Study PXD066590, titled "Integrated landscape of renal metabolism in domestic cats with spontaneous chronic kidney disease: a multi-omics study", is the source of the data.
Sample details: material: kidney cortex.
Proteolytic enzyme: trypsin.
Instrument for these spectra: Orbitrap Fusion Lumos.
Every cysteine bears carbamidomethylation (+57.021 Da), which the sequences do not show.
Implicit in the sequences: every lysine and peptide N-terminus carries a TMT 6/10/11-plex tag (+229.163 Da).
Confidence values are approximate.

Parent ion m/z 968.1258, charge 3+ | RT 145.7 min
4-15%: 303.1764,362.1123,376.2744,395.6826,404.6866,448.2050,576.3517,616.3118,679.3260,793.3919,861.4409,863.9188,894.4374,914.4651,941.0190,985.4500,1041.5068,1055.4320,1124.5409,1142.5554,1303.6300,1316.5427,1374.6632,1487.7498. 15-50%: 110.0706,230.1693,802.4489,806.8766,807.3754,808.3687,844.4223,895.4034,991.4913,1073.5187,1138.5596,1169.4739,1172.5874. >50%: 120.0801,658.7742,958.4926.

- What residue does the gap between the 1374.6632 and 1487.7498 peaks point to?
  Difference 113.0866, in line with leucine or isoleucine (L/I) (residue mass 113.0841).

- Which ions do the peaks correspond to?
  303.1764 (y2) | 861.4409 (y7) | 958.4926 (y8) | 1073.5187 (y9) | 1172.5874 (y10) | 1303.6300 (y11) | 1374.6632 (y12) | 1487.7498 (y13) | 679.3260 (b4) | 808.3687 (b5) | 895.4034 (b6) | 1055.4320 (b7) | 1169.4739 (b8) | 1316.5427 (b9) | 362.1123 (internal SCN) | 120.0801 (immonium F) | 230.1693 (whole tag)

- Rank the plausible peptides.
  SCTTESCNFVLAMVDPTQTVEQR
Certainty: firm, 99%
Likely interfering peptide: EFSAETFTFHADLCTLPEAEK [z=3] - 376.2744 (y1) | 576.3517 (y3) | 793.3919 (b5) | 802.4489 (y5) | 894.4374 (b6) | 1041.5068 (b7) | 1142.5554 (b8)